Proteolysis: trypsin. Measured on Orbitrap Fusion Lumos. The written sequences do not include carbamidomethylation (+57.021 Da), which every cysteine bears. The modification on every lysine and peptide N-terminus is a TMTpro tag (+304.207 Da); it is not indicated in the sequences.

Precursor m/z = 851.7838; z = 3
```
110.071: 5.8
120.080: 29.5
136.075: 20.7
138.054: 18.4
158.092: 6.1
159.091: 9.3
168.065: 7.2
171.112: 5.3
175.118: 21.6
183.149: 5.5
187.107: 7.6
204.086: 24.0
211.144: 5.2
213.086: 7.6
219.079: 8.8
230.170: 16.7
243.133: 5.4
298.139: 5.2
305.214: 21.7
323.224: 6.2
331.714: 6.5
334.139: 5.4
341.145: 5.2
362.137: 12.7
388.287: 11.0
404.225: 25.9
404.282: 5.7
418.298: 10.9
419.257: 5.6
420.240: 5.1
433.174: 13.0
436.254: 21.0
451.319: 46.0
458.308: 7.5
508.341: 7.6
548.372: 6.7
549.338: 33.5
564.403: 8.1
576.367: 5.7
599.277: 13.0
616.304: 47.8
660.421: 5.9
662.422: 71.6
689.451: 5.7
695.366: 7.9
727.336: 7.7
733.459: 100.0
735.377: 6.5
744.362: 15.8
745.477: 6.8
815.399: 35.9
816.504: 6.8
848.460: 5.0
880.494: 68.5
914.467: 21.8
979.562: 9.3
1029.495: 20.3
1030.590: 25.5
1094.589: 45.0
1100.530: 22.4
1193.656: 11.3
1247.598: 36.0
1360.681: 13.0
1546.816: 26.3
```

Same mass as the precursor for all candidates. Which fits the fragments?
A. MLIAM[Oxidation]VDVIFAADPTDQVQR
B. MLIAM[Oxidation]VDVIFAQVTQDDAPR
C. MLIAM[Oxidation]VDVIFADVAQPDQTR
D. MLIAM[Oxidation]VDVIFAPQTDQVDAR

C
Per candidate, the matched b and y ions number 13 for A, 13 for B, 18 for C and 13 for D.

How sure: 0.99
Fragment assignments:
* 120.080 = immonium F
* 158.092 = y1-NH3
* 171.112 = internal VA
* 175.118 = y1
* 213.086 = internal PD
* 219.079 = internal AM[Oxidation]
* 305.214 = cleaved tag
* 334.139 = internal FAD
* 341.145 = internal QPD
* 362.137 = internal M[Oxidation]VD
* 404.225 = y3
* 433.174 = internal AM[Oxidation]VD
* 436.254 = b1
* 549.338 = b2
* 599.277 = y5-NH3
* 616.304 = y5
* 662.422 = b3
* 727.336 = y6-NH3
* 733.459 = b4
* 744.362 = y6
* 815.399 = y7
* 880.494 = b5
* 914.467 = y8
* 979.562 = b6
* 1029.495 = y9
* 1030.590 = b7-CH4SO
* 1094.589 = b7
* 1100.530 = y10
* 1193.656 = b8
* 1247.598 = y11
* 1360.681 = y12